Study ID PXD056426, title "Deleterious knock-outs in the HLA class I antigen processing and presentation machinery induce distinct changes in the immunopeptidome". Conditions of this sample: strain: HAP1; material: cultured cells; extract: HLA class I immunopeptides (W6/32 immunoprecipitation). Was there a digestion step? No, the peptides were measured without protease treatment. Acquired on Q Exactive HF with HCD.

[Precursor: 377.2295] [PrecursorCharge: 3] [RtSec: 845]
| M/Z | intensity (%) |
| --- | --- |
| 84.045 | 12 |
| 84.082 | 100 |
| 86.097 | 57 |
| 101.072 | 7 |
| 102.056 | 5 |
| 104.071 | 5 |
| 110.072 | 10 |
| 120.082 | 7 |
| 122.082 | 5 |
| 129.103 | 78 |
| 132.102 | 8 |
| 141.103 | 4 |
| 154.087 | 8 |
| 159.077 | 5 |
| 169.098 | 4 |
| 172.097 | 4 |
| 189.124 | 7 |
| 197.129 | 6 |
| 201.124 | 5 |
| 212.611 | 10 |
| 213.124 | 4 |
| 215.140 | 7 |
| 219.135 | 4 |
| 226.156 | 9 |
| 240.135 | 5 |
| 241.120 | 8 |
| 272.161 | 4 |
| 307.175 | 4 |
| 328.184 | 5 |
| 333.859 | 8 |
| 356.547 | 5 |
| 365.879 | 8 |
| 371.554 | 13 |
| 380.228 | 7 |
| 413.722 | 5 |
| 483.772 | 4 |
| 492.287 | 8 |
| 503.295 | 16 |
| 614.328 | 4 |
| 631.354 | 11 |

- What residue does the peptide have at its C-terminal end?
  Leucine or isoleucine (L/I)

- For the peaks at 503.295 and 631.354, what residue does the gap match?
  The observed gap, 128.059, agrees with the residue mass of glutamine (Q), 128.059.

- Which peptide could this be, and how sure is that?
  KELKQSRQL
Estimated confidence: near certain, 99%

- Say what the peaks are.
  immonium E-H2O (84.05) | immonium K-NH3 (84.08) | immonium L/I (86.10) | immonium Q (101.07) | immonium E (102.06) | y1 (132.10) | b2-H2O (240.14) | b2-NH3 (241.12) | y5-H2O²⁺ (307.18) | p-NH3³⁺ (371.55) | y6²⁺ (380.23) | y8-H2O²⁺ (492.29) | y4 (503.30) | y5-NH3 (614.33) | y5 (631.35)